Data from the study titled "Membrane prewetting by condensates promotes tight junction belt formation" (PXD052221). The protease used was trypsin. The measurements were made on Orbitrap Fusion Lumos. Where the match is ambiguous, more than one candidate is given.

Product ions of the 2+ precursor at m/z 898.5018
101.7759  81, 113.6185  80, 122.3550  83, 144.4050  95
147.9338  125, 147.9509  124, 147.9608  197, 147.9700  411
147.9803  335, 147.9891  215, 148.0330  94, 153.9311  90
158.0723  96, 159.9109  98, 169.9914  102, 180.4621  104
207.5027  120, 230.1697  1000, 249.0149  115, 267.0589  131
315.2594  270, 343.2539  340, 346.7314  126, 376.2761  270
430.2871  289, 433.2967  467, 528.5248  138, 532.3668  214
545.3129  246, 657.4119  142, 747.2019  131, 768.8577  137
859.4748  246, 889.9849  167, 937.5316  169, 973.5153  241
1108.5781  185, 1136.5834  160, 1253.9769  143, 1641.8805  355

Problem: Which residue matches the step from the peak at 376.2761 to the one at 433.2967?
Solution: It works out to 57.0206, which fits glycine (G) (residue mass 57.0215).

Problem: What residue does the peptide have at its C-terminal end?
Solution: Lysine, K.

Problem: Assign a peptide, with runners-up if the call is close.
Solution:
  [TMT6plex]-ISLNSDNYQVGK[TMT6plex] (almost certain, 99%)

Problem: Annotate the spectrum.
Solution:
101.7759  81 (none), 113.6185  80 (none), 122.3550  83 (none), 144.4050  95 (none)
147.9338  125 (none), 147.9509  124 (none), 147.9608  197 (none), 147.9700  411 (none)
147.9803  335 (none), 147.9891  215 (none), 148.0330  94 (none), 153.9311  90 (none)
158.0723  96 (none), 159.9109  98 (none), 169.9914  102 (none), 180.4621  104 (none)
207.5027  120 (none), 230.1697  1000 (tag ion), 249.0149  115 (none), 267.0589  131 (none)
315.2594  270 (a1), 343.2539  340 (b1), 346.7314  126 (none), 376.2761  270 (y1)
430.2871  289 (b2), 433.2967  467 (y2), 528.5248  138 (none), 532.3668  214 (y3)
545.3129  246 (none), 657.4119  142 (b4), 747.2019  131 (none), 768.8577  137 (none)
859.4748  246 (b6), 889.9849  167 (precursor-NH3^2), 937.5316  169 (y6), 973.5153  241 (b7)
1108.5781  185 (a8), 1136.5834  160 (b8), 1253.9769  143 (none), 1641.8805  355 (none)

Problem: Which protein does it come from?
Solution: Unconventional myosin-IXa (A0A8C0P224), residues 987 to 998 (other genes whose proteins hold it: 4).

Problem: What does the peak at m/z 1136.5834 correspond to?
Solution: The peak at m/z 1136.5834 belongs to b8, i.e. the first 8 residues (ISLNSDNY), charge 1+.

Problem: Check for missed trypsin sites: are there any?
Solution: None present.